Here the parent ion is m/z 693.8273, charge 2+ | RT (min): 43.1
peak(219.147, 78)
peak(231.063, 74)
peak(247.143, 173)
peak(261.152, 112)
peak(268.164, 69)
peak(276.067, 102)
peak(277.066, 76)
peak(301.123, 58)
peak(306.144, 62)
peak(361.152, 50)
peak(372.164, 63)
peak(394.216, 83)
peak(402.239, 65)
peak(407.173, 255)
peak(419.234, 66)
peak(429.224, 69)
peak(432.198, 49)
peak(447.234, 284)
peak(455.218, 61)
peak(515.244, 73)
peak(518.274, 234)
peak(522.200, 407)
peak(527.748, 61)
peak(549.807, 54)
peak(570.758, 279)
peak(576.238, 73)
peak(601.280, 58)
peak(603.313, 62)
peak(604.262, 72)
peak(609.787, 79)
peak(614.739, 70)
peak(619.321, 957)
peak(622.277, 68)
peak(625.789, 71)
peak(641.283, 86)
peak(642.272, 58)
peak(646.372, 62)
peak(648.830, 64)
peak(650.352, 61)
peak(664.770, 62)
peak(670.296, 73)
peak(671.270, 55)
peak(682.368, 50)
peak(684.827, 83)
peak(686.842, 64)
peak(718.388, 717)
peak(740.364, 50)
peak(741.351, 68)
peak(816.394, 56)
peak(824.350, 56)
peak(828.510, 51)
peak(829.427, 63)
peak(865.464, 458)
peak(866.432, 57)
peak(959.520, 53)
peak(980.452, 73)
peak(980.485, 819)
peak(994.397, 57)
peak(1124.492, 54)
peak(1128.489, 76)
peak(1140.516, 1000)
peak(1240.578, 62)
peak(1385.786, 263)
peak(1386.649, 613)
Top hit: FVC(+57.02)DFVTAWNK
Probability: 99%
Alternative assignments: n/a
Calculated monoisotopic mass: 1385.6438 Da
Share of listed intensity explained: 68%
Source protein: Catalase-peroxidase (katG, O31066)
Location: 706-716
Neutral mass: 1385.640 Da
Residues the ladder does not order: F1-V2, N10-K11
Matched peaks:
261.152 y2
447.234 y3
518.274 y4
619.321 y5
718.388 y6
865.464 y7
980.485 y8
1140.516 y9
570.758 y9^2+
247.143 b2
407.173 b3
522.200 b4
429.224 y3-18
219.147 a2
684.827 parent-18^2+
1386.649 parent
276.067 int. C(+57.02)D
372.164 int. AWN

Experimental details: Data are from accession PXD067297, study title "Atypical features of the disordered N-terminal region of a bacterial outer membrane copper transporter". Sample origin: Caulobacter vibrioides NA1000. Sample details: strain: NA1000; medium: PYE. The protease used was trypsin. Analysis was carried out on timsTOF Pro.